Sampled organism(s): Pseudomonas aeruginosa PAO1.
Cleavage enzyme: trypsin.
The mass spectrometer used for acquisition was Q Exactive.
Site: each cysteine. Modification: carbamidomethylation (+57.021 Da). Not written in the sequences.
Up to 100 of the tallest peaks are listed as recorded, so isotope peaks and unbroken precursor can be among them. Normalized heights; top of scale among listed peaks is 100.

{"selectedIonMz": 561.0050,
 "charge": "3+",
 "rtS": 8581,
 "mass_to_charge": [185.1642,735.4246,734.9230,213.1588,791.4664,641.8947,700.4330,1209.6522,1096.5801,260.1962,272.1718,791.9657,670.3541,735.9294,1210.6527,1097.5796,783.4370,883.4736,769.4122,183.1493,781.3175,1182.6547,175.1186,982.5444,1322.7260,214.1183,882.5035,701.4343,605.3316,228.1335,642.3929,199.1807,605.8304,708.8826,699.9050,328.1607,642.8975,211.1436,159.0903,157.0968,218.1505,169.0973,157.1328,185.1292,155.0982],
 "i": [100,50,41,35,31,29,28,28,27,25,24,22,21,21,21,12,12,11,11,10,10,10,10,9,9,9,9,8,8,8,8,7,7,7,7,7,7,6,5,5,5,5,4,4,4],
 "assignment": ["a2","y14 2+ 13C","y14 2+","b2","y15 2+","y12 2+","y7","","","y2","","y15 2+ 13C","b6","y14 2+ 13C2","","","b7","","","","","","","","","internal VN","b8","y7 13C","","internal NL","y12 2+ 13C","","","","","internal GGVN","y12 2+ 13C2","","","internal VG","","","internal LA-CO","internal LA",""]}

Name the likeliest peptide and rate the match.
VLADDRLVVGGVNLIK
Assignment confidence: firm

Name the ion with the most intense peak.
The peak at m/z 185.1642 is assigned to a2, which represents the first 2 residues (VL), charge 1+, minus CO.

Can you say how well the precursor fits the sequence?
Using the theoretical m/z of 561.0051, one obtains an error of -0.1 ppm.